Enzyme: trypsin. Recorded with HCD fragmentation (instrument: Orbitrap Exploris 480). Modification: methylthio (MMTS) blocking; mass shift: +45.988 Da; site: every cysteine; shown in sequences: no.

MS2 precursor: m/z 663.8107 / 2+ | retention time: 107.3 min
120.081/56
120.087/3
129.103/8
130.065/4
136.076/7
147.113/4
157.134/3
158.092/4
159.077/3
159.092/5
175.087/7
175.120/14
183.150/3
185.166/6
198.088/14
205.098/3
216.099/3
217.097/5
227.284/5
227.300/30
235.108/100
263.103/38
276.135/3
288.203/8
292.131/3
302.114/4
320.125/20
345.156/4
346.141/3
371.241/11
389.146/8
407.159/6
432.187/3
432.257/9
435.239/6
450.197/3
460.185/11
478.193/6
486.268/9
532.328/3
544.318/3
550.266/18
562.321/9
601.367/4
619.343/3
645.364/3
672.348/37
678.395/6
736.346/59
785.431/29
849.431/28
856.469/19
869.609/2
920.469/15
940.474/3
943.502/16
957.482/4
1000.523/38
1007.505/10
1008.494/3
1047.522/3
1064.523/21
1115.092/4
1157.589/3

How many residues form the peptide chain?
It has 11 residues.

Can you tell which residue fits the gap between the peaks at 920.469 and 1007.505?
Subtraction gives 87.036, which matches the residue mass of serine (S) (87.032).

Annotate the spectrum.
175.12 y1
288.20 y2
435.24 y3
550.27 y4
736.35 y5
849.43 y6
920.47 y7
1007.51 y8
1064.52 y9
263.10 b2
320.13 b3
407.16 b4
478.19 b5
158.09 y1-NH3
371.24 y3-CH4SO
486.27 y4-CH4SO
672.35 y5-CH4SO
785.43 y6-CH4SO
856.47 y7-CH4SO
943.50 y8-CH4SO
1000.52 y9-CH4SO
302.11 b3-H2O
389.15 b4-H2O
460.19 b5-H2O
235.11 a2
292.13 a3
450.20 a5
159.08 internal-SA
198.09 internal-GSA-H2O
205.10 internal-FG
216.10 internal-GSA
120.08 imm. F
159.09 imm. W

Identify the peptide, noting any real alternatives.
DFGSALWDM[Oxidation]IR (prob. 0.99)